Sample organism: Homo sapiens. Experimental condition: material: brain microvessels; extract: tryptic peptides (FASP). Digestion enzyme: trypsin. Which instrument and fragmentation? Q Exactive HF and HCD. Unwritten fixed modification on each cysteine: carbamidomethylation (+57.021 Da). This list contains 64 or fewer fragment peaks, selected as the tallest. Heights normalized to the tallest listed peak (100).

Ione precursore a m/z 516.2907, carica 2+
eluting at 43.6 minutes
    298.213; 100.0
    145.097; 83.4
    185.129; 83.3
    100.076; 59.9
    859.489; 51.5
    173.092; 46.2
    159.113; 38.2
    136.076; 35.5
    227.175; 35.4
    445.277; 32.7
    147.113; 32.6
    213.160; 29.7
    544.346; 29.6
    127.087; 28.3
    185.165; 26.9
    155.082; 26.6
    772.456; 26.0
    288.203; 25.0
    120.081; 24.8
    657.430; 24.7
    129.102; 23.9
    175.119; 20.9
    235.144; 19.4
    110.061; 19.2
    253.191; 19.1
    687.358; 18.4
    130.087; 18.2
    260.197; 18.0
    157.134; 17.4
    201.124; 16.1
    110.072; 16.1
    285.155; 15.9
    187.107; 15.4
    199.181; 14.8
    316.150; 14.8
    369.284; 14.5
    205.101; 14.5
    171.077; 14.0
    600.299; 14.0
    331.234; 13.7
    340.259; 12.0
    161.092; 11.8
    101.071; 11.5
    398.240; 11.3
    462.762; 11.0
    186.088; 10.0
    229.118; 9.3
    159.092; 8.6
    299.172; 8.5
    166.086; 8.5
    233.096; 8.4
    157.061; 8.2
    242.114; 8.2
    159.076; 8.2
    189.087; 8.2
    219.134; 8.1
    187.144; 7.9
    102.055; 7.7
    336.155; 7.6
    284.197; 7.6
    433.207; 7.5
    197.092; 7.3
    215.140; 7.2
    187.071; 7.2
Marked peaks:
- 145.097: a2
- 859.489: y8
- 173.092: b2
- 445.277: y4
- 147.113: y1
- 544.346: y5
- 155.082: b2-H2O
- 772.456: y7
- 657.430: y6
- 129.102: y1-H2O
- 130.087: y1-NH3
- 260.197: y2
- 285.155: int(VNA)
- 316.150: int(SDL)
- 331.234: y3
- 398.240: int(LVNA)
- 299.172: int(NAI)
- 242.114: b3-H2O
Match: ATSDLVNAIK 99%
Modified residues: none
Error: +0.9 ppm
Cleavages seen: 8 of 9
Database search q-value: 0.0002
Source protein: Talin-1 (TLN1, Q9Y490)
Residues: 832-841
Measured neutral mass: 1030.567 Da
Specificity: one end was not made by the enzyme
Residues whose order the peaks leave open: A1-T2